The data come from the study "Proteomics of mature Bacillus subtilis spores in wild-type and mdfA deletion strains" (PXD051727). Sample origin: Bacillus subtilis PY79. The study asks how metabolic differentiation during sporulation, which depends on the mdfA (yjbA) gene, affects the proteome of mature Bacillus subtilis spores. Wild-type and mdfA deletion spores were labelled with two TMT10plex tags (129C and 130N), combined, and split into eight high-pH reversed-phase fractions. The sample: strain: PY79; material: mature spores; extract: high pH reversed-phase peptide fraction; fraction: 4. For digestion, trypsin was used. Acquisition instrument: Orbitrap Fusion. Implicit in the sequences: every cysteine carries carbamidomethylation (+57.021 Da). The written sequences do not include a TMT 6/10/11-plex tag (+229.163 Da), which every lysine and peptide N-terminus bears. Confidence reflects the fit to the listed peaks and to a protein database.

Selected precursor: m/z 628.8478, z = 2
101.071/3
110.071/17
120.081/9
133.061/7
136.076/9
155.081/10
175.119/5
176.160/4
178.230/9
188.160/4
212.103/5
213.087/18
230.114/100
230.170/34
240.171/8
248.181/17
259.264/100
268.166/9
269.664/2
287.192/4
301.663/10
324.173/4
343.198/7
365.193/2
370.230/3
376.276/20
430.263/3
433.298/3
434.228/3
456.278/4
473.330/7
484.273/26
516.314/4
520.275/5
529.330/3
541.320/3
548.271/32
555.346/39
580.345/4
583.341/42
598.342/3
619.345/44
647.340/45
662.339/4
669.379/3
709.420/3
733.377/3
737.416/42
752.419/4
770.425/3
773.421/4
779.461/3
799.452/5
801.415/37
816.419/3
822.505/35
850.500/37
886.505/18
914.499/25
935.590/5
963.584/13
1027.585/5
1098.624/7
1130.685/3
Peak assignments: y1 (133.06) | y2 (230.11) | y3 (343.20) | y4 (456.28) | y7 (709.42) | b1 (287.19) | b2 (434.23) | b3 (548.27) | b4 (647.34) | b6 (801.42) | b7 (914.50) | b8 (1027.59) | y2-H2O (212.10) | y2-NH3 (213.09) | b2-CH4SO (370.23) | b3-CH4SO (484.27) | b4-CH4SO (583.34) | b6-CH4SO (737.42) | b7-CH4SO (850.50) | b8-CH4SO (963.58) | a3 (520.28) | a4 (619.35) | a6 (773.42) | a7 (886.51) | internal PGI (268.17) | tag ion (230.17)
Best hit: GM[+15.9949]NVPGILPN
Certainty: firm
Could also be: none close
Chemical formula: C52[13C]4H94N13[15N]O16S
Explained intensity: 60%
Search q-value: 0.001
From protein: Spore coat protein I (cotI, O34656)
Species: Bacillus subtilis
Order taken from the database: P5-G6